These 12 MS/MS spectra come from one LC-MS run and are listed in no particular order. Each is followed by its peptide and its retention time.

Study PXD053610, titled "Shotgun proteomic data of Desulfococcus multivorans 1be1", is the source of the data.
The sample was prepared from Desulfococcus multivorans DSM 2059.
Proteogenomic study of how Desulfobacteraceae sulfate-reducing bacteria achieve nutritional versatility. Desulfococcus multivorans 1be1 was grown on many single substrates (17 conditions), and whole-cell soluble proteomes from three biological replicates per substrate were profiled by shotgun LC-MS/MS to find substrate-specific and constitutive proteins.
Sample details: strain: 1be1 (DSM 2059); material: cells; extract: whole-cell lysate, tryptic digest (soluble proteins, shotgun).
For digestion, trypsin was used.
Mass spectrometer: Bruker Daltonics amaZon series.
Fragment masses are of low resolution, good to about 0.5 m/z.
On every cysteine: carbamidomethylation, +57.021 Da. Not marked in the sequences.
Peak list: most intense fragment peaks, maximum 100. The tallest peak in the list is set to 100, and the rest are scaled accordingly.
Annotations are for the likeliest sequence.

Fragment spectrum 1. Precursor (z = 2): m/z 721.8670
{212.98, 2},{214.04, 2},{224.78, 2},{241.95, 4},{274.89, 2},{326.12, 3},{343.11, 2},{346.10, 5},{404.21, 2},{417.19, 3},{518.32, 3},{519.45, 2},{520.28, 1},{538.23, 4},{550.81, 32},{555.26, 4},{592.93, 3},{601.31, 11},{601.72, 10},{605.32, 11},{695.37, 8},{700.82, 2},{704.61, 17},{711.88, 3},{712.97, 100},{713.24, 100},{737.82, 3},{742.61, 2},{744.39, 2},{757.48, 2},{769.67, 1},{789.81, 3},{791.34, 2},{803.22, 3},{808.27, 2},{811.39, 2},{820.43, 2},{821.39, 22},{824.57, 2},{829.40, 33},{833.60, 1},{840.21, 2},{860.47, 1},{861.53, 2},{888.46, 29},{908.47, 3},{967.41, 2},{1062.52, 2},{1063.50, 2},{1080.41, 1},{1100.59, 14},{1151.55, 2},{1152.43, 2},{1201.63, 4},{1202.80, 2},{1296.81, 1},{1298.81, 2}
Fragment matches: 346.10 (y3 +AQK) | 417.19 (y4 +A) | 518.32 (y5 +T) | 605.32 (y6 +S) | 888.46 (y8 +PW) | 1100.59 (y10 +PD) | 550.81 (y10^2) | 1201.63 (y11 +T) | 601.31 (y11^2) | 241.95 (b2 +QL) | 343.11 (b3 +T) | 555.26 (b5 +PD) | 326.12 (b3-17) | 538.23 (b5-17) | 821.39 (b7-17) | 908.47 (b8-17) | 712.97 (parent-18^2) | 1202.80 (y11 iso1)
Plausible peptides:
  QLTPDPWSTAAQK | 99%
Retention time: 79.9 min

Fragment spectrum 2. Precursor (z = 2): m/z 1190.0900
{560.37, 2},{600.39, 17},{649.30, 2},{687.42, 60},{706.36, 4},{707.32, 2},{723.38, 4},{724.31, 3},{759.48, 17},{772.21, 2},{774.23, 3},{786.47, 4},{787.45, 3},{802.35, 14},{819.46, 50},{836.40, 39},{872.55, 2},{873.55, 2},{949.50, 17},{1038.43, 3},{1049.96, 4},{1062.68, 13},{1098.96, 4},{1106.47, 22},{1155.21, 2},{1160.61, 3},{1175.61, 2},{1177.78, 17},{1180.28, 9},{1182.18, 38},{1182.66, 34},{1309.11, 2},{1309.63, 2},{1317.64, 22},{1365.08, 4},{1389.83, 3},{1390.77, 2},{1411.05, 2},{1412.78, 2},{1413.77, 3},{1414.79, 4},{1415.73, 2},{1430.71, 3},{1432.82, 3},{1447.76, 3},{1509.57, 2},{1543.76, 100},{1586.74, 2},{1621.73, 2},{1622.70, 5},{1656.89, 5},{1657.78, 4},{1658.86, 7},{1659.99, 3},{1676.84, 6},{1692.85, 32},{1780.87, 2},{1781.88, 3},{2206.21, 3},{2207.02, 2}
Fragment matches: 600.39 (y5) | 687.42 (y6 +S) | 786.47 (y7 +V) | 949.50 (y8 +Y) | 1062.68 (y9 +I) | 1177.78 (y10 +D) | 1389.83 (y12 +PD) | 1543.76 (y14 +PG) | 1656.89 (y15 +L) | 1106.47 (y19^2) | 560.37 (b5) | 723.38 (b6 +Y) | 836.40 (b7 +L) | 1317.64 (b12) | 1430.71 (b13 +I) | 1692.85 (b15 +YV) | 1160.61 (y10-17) | 706.36 (b6-17) | 819.46 (b7-17) | 1412.78 (b13-18) | 1413.77 (b13-17) | 1390.77 (y12 iso1) | 1657.78 (y15 iso1)
Plausible peptides:
  APNYNYLPGPDDIYVSPSQIR | 99%
Retention time: 140.4 min

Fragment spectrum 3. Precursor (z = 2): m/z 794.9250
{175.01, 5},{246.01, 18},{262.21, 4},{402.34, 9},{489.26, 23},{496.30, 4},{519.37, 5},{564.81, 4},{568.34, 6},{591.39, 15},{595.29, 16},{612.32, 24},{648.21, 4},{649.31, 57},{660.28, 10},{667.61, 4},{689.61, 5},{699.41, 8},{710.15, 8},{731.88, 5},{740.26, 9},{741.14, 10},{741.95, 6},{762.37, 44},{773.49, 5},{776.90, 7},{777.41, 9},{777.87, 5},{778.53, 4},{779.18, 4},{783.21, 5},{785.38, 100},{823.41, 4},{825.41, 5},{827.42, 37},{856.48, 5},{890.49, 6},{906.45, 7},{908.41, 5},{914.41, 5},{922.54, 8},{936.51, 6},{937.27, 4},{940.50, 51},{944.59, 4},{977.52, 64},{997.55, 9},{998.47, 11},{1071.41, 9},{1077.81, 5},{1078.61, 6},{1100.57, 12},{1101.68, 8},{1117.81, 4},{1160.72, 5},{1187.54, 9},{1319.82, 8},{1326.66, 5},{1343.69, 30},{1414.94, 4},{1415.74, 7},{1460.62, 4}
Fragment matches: 175.01 (y1 +R) | 246.01 (y2 +A) | 402.34 (y4 +GV) | 489.26 (y5 +S) | 649.31 (y6 +C) | 762.37 (y7 +I) | 890.49 (y8 +Q) | 977.52 (y9 +S) | 660.28 (y12^2 +ENV) | 710.15 (y13^2 +V) | 612.32 (b6) | 699.41 (b7 +S) | 827.42 (b8 +Q) | 940.50 (b9 +I) | 1100.57 (b10 +C) | 1187.54 (b11 +S) | 1343.69 (b13 +GV) | 496.30 (b5-17) | 595.29 (b6-17) | 922.54 (b9-18) | 1326.66 (b13-17) | 1101.68 (b10 iso1)
Plausible peptides:
  VAVENVSQICSGVAR | 99%
Retention time: 78.5 min

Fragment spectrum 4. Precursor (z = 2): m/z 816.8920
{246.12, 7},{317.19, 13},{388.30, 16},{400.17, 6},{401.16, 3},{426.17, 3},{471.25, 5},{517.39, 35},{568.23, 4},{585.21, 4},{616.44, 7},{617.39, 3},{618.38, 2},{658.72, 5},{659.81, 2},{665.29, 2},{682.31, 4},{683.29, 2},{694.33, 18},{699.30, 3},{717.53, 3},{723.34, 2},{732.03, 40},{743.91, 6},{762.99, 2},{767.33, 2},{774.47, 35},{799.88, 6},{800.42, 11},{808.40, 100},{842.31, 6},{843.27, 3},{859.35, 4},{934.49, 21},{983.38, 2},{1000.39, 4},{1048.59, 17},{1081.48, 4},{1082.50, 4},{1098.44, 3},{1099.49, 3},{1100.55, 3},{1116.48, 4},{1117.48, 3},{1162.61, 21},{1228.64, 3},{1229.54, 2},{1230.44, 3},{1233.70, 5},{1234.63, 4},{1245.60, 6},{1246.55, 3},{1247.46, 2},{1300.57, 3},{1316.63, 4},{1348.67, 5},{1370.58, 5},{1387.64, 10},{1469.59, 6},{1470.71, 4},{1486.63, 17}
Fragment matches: 246.12 (y2 +VK) | 317.19 (y3 +A) | 388.30 (y4 +A) | 517.39 (y5 +E) | 616.44 (y6 +V) | 717.53 (y7 +T) | 774.47 (y8 +G) | 934.49 (y9 +C) | 1048.59 (y10 +N) | 1162.61 (y11 +N) | 1233.70 (y12 +A) | 1348.67 (y13 +D) | 732.03 (y14^2 +N) | 400.17 (b4) | 471.25 (b5 +A) | 585.21 (b6 +N) | 699.30 (b7 +N) | 859.35 (b8 +C) | 1116.48 (b11 +GTV) | 1245.60 (b12 +E) | 1316.63 (b13 +A) | 1387.64 (b14 +A) | 1486.63 (b15 +V) | 568.23 (b6-17) | 682.31 (b7-17) | 842.31 (b8-17) | 1000.39 (b10-17) | 1098.44 (b11-18) | 1228.64 (b12-17) | 1370.58 (b14-17) | 1469.59 (b15-17) | 683.29 (b7-17 iso1) | 843.27 (b8-17 iso1) | 1117.48 (b11 iso1) | 1229.54 (b12-17 iso1) | 1234.63 (y12 iso1) | 1246.55 (b12 iso1) | 1470.71 (b15-17 iso1)
Plausible peptides:
  VANDANNCGTVEAAVK | 99%
Retention time: 43.6 min

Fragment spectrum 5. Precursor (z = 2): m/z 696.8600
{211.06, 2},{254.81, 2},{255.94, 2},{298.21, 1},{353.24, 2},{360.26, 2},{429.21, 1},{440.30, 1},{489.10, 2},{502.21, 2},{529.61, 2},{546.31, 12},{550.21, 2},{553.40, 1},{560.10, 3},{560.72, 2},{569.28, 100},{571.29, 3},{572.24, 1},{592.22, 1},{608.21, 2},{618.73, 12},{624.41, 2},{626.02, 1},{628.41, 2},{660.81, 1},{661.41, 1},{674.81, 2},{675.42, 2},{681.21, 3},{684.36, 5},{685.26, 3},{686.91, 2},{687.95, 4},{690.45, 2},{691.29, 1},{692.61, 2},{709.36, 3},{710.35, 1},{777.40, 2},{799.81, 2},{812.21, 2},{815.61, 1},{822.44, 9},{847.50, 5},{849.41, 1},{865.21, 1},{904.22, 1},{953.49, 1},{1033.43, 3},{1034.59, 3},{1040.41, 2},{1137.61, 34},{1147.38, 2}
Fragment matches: 360.26 (y3 +NVK) | 546.31 (y5 +GE) | 709.36 (y6 +Y) | 822.44 (y7 +L) | 1137.61 (y10 +PSM) | 569.28 (y10^2) | 618.73 (y11^2 +V) | 353.24 (b4) | 571.29 (b6 +SM) | 684.36 (b7 +L) | 847.50 (b8 +Y) | 1033.43 (b10 +GE) | 687.95 (parent-18^2) | 710.35 (y6 iso1)
Plausible peptides:
  VGVPSMLYGENVK | 99%
Retention time: 95.5 min

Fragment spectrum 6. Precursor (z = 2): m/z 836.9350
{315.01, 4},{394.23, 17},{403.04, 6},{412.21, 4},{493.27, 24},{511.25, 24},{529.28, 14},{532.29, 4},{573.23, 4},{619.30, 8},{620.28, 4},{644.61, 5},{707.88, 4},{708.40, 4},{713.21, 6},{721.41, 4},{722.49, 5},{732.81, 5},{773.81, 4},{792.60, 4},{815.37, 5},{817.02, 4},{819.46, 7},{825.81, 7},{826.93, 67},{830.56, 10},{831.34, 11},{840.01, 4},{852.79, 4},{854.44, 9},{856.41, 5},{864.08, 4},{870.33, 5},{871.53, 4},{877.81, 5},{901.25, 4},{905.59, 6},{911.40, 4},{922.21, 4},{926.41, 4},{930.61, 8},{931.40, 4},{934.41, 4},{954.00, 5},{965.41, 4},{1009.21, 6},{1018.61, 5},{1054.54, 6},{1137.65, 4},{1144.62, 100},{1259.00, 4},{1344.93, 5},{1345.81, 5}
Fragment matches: 403.04 (y3 +IDR) | 532.29 (y4 +E) | 619.30 (y5 +S) | 831.34 (y7 +VL) | 1144.62 (y10 +PSE) | 722.49 (y13^2 +VSL) | 529.28 (b6) | 713.21 (b8 +PS) | 1054.54 (b11 +EVL) | 511.25 (b6-18) | 620.28 (y5 iso1)
Plausible peptides:
  AGTVSLPSEVLSEIDR | 99%
Retention time: 143.2 min

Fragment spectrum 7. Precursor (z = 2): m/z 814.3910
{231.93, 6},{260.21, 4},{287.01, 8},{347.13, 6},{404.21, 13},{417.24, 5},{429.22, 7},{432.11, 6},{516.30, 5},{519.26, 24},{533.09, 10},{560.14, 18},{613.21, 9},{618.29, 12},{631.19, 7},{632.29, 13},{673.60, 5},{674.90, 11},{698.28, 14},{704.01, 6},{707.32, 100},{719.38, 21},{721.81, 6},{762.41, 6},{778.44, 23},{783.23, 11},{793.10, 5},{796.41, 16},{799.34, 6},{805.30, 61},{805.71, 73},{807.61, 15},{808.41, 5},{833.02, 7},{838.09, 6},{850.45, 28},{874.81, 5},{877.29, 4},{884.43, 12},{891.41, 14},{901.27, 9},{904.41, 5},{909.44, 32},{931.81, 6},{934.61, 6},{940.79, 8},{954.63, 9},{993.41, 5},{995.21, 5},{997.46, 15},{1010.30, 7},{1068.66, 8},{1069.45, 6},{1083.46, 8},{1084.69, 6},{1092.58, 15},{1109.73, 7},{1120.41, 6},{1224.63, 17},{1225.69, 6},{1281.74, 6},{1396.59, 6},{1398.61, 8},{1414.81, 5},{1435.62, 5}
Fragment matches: 347.13 (y3 +DGR) | 404.21 (y4 +G) | 519.26 (y5 +D) | 618.29 (y6 +V) | 719.38 (y7 +T) | 850.45 (y8 +M) | 997.46 (y9 +F) | 1068.66 (y10 +A) | 707.32 (y13^2 +PTF) | 560.14 (b5) | 631.19 (b6 +A) | 778.44 (b7 +F) | 909.44 (b8 +M) | 1224.63 (b11 +TVD) | 1281.74 (b12 +G) | 1396.59 (b13 +D) | 613.21 (b6-18) | 891.41 (b8-18) | 1092.58 (b10-17) | 1435.62 (b14-18) | 805.71 (parent-18^2) | 1225.69 (b11 iso1)
Plausible peptides:
  VDPTFAFMTVDGDGR | 99%
Retention time: 135.6 min

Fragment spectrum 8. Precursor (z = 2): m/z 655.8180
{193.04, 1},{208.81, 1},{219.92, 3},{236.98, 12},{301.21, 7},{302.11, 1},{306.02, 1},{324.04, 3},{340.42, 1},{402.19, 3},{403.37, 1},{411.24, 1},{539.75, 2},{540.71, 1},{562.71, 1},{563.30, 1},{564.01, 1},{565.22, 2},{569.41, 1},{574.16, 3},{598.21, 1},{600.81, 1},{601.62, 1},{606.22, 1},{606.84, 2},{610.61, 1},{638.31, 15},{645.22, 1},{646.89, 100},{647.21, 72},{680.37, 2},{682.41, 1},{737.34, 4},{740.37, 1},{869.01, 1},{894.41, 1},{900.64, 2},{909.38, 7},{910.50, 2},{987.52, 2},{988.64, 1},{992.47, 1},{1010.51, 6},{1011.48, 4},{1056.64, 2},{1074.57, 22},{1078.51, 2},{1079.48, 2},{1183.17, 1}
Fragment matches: 301.21 (y3 +PGK) | 402.19 (y4 +T) | 737.34 (y7 +ATY) | 900.64 (y8 +Y) | 987.52 (y9 +S) | 1074.57 (y10 +S) | 236.98 (b2 +VH) | 324.04 (b3 +S) | 574.16 (b5 +SY) | 909.38 (b8 +ATY) | 1010.51 (b9 +T) | 646.89 (parent-18^2) | 403.37 (y4 iso1) | 910.50 (b8 iso1) | 988.64 (y9 iso1) | 1011.48 (b9 iso1)
Plausible peptides:
  VHSSYATYTPGK | 99%
Retention time: 35.4 min

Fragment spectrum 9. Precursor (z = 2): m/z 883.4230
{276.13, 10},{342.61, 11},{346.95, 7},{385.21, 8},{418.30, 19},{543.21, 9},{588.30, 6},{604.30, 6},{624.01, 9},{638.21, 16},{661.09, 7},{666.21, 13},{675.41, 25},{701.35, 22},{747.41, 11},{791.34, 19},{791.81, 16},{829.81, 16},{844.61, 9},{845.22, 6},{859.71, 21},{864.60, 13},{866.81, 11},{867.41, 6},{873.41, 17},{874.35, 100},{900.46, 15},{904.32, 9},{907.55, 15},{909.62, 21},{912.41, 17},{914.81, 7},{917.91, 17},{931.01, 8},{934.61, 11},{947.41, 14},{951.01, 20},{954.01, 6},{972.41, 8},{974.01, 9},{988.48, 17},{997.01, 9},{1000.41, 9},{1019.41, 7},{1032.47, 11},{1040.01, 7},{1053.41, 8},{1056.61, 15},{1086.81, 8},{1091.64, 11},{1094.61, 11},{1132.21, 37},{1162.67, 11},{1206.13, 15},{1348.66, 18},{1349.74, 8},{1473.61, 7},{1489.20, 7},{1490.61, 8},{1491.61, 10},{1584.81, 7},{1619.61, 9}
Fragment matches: 276.13 (y2 +EK) | 418.30 (y4 +AA) | 604.30 (y5 +W) | 675.41 (y6 +A) | 904.32 (y8 +QT) | 1019.41 (y9 +D) | 791.34 (y13^2) | 747.41 (b6) | 1091.64 (b9 +DQT) | 1162.67 (b10 +A) | 1348.66 (b11 +W) | 1490.61 (b13 +AA) | 1619.61 (b14 +E) | 543.21 (b5-18) | 972.41 (b8-18) | 1473.61 (b13-17) | 874.35 (parent-18^2) | 1349.74 (b11 iso1)
Plausible peptides:
  LATQFWDQTAWAAEK | 99%
Retention time: 129.0 min

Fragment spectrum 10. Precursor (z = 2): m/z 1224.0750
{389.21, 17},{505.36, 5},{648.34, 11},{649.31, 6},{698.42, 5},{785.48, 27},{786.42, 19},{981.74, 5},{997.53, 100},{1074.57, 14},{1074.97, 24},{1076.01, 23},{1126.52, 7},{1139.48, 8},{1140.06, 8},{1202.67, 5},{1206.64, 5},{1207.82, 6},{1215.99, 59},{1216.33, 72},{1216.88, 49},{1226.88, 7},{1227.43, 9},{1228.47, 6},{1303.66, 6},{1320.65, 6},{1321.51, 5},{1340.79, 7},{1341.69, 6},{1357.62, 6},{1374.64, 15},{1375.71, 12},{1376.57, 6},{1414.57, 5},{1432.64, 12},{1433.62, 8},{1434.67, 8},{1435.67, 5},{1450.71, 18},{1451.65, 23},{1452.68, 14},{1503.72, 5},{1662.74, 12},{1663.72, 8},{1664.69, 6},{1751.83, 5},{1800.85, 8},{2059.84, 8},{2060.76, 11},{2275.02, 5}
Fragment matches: 389.21 (y3 +ITR) | 648.34 (y6 +GSD) | 997.53 (y9 +PDH) | 1126.52 (y10 +E) | 1227.43 (y11 +T) | 1374.64 (y12 +F) | 981.74 (y18^2) | 1074.97 (y20^2 +GE) | 1139.48 (y21^2 +E) | 698.42 (b7) | 1450.71 (b14) | 1357.62 (y12-17) | 1202.67 (b12-18) | 1303.66 (b13-18) | 1432.64 (b14-18) | 785.48 (y7 or b8) | 1662.74 (y15 or b16) | 1215.99 (parent-17^2) | 649.31 (y6 iso1) | 1228.47 (y11 iso1) | 1375.71 (y12 iso1) | 1433.62 (b14-18 iso1)
Plausible peptides:
  VAEGEVLSCGAFTEPDHGSDITR | 99%
Retention time: 94.0 min

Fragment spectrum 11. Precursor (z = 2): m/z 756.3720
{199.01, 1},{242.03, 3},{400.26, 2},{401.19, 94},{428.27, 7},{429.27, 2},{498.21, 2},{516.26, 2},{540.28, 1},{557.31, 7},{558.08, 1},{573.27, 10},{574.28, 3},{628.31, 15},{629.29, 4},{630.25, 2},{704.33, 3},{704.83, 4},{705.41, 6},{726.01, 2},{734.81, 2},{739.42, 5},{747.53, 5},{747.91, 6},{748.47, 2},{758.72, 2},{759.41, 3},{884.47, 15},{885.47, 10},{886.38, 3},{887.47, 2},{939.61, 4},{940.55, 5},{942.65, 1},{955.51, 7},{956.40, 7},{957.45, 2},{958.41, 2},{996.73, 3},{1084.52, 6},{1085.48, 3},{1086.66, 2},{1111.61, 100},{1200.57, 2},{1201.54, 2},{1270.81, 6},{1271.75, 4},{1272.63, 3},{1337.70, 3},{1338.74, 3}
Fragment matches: 401.19 (y3 +PER) | 516.26 (y4 +D) | 573.27 (y5 +G) | 884.47 (y8 +PTL) | 955.51 (y9 +A) | 1084.52 (y10 +E) | 428.27 (b4) | 557.31 (b5 +E) | 628.31 (b6 +A) | 939.61 (b9 +PTL) | 1111.61 (b11 +GD) | 1337.70 (b13 +PE) | 498.21 (y4-18) | 540.28 (b5-17) | 400.26 (a4) | 747.53 (parent-18^2) | 429.27 (b4 iso1) | 574.28 (y5 iso1) | 629.29 (b6 iso1) | 885.47 (y8 iso1) | 1085.48 (y10 iso1) | 1338.74 (b13 iso1)
Plausible peptides:
  LKADEAPTLGDPER | 99%
Retention time: 53.6 min

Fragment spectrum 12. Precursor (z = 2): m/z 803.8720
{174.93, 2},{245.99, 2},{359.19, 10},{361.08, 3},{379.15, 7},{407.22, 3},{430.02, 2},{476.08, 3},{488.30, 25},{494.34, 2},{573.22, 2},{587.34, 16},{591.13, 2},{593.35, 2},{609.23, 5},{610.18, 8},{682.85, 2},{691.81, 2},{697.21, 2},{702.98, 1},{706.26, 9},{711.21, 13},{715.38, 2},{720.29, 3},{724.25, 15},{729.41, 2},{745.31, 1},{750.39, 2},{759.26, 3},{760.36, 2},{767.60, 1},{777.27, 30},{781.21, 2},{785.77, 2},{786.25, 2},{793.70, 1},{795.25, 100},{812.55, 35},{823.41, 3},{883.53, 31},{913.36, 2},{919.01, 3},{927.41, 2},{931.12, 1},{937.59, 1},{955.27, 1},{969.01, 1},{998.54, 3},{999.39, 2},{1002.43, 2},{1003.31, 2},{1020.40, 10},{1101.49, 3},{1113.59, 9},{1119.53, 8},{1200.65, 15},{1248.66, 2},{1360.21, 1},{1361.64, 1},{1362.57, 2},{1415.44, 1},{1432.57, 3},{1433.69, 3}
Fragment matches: 359.19 (y3 +LAR) | 488.30 (y4 +E) | 587.34 (y5 +V) | 715.38 (y7 +GA) | 812.55 (y8 +P) | 883.53 (y9 +A) | 998.54 (y10 +D) | 1113.59 (y11 +D) | 1200.65 (y12 +S) | 711.21 (y14^2 +GY) | 407.22 (b4) | 494.34 (b5 +S) | 609.23 (b6 +D) | 724.25 (b7 +D) | 1020.40 (b11) | 1119.53 (b12 +V) | 1361.64 (b14 +EL) | 1432.57 (b15 +A) | 476.08 (b5-18) | 706.26 (b7-18) | 777.27 (b8-18) | 1002.43 (b11-18) | 1101.49 (b12-18) | 379.15 (a4) | 999.39 (y10 iso1) | 1433.69 (b15 iso1)
Plausible peptides:
  ADGYSDDAPGAVELAR | 99%
Retention time: 78.8 min